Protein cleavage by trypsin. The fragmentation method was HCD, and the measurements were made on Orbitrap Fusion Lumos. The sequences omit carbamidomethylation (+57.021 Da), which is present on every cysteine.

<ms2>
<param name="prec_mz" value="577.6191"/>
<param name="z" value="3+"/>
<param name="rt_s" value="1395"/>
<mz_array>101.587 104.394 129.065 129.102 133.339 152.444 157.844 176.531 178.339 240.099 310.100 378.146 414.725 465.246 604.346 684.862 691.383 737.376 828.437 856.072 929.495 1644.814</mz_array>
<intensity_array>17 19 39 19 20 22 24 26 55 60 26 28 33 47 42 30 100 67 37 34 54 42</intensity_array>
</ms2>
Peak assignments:
240.099 → b(2)-H2O
414.725 → y(8)++
465.246 → y(9)++
604.346 → y(6)
684.862 → y(13)-H2O++
691.383 → y(7)
737.376 → y(14)++
828.437 → y(8)
929.495 → y(9)
First choice: EQSNTEITHSGTATVR
Probability correct: 0.90
Precursor mass error: +7.1 ppm | Explained intensity: 56% | Backbone bonds with an ion: 5 of 15 | Observed mass: 1729.835 Da | Peptide ends: one end was not made by the enzyme | Order not shown by the fragments: E1-Q2, S3-I7, G11-R16